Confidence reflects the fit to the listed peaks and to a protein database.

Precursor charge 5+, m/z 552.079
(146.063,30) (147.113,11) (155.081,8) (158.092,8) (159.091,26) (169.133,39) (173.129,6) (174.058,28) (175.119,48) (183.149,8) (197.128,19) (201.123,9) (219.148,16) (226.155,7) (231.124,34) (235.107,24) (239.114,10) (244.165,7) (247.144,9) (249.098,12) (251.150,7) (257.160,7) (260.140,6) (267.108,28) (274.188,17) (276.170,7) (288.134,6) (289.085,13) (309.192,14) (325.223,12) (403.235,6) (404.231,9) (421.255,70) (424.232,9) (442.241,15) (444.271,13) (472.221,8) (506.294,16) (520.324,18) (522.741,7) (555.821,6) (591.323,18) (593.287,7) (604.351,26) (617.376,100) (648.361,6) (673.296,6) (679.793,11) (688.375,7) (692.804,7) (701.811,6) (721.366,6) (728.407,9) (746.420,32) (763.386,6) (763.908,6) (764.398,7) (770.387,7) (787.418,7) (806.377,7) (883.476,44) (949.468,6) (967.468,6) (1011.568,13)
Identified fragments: 146.063 a1 | 158.092 y1-NH3 | 159.091 immonium W | 169.133 internal-PV-CO | 174.058 b1 | 175.119 y1 | 197.128 internal-PV | 219.148 internal-VF-CO | 239.114 internal-HT | 247.144 internal-VF | 249.098 internal-EH-H2O | 257.160 y2-NH3 | 260.140 internal-TW-CO | 267.108 internal-EH | 274.188 y2 | 276.170 internal-FK | 288.134 internal-TW | 289.085 b2 | 309.192 y5++ | 325.223 internal-PVK | 403.235 y10+++ | 404.231 y3-NH3 | 421.255 y3 | 442.241 y7++ | 472.221 b7++ | 506.294 y8++ | 520.324 y4 | 522.741 b8++ | 555.821 y9++ | 591.323 internal-PVKHE | 604.351 y10++ | 617.376 y5 | 673.296 b10++ | 688.375 internal-PVKHEP | 692.804 b11-H2O++ | 701.811 b11++ | 728.407 y6-H2O | 746.420 y6 | 763.908 y13++ | 806.377 b6 | 883.476 y7 | 1011.568 y8
Best candidate: (ac)-MDFKIEHTWDGFPVKHEPVFVR
Certainty: high, 99%
Also possible: none in contention
Modified residues: acetylation on the N-terminus; Elemental formula: C130H186N32O33S; Bond coverage: 18 of 21; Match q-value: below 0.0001; Protein match: Chromosome 2 C4orf33 homolog (C2H4orf33, F6Y950); Location: 1-22; Measured neutral mass: 2755.359 Da

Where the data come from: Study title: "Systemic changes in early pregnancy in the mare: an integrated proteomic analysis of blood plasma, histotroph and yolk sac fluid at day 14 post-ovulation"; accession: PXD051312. Sample source (organism): Equus caballus. The protease used was trypsin. Fragmentation technique: HCD.